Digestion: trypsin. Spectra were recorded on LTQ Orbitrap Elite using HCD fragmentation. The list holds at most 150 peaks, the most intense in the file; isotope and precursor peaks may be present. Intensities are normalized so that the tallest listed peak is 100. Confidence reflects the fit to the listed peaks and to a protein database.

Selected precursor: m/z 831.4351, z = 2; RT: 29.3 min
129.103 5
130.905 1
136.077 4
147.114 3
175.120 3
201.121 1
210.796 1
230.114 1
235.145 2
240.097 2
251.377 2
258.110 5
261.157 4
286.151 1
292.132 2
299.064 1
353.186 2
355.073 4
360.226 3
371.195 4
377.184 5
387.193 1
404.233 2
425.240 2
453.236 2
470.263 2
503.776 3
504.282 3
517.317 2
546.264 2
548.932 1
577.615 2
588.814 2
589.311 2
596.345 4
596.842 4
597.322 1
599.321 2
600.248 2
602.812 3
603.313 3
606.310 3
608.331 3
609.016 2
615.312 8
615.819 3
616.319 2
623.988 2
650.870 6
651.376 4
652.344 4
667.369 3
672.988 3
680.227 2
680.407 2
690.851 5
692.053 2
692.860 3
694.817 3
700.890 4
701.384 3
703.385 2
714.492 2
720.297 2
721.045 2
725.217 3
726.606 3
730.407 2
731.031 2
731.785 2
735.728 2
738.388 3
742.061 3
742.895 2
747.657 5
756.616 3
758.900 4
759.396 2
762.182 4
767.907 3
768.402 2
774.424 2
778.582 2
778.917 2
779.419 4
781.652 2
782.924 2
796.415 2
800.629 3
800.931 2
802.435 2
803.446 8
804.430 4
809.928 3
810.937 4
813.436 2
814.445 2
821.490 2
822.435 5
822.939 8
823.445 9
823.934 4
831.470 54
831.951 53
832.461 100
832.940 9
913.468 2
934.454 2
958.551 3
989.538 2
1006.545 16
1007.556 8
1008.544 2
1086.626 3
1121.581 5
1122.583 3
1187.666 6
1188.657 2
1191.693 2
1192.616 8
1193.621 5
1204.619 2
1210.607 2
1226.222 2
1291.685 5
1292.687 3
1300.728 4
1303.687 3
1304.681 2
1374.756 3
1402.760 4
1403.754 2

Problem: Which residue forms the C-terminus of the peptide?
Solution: R, arginine.

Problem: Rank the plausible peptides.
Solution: QEIVADPLEQQVHR, probability 0.99

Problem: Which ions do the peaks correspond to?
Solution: 1006.545 = y8, 823.445 = precursor-H2O++ M+2, 1007.556 = y8 M+1, 1192.616 = y10, 822.939 = precursor-H2O++ M+1, 1193.621 = y10 M+1, 258.110 = b2, 1121.581 = y9, 1291.685 = y11, 822.435 = precursor-H2O++, 371.195 = b3, 758.900 = y13-NH3++, 175.120 = y1, 503.776 = y8++, 504.282 = y8++ M+1, 1292.687 = y11 M+1, 1122.583 = y9 M+1, 667.369 = y5, 353.186 = b3-H2O, 759.396 = y13-NH3++ M+1, 453.236 = b4-NH3, 796.415 = y6, 470.263 = b4, 240.097 = b2-H2O, 230.114 = a2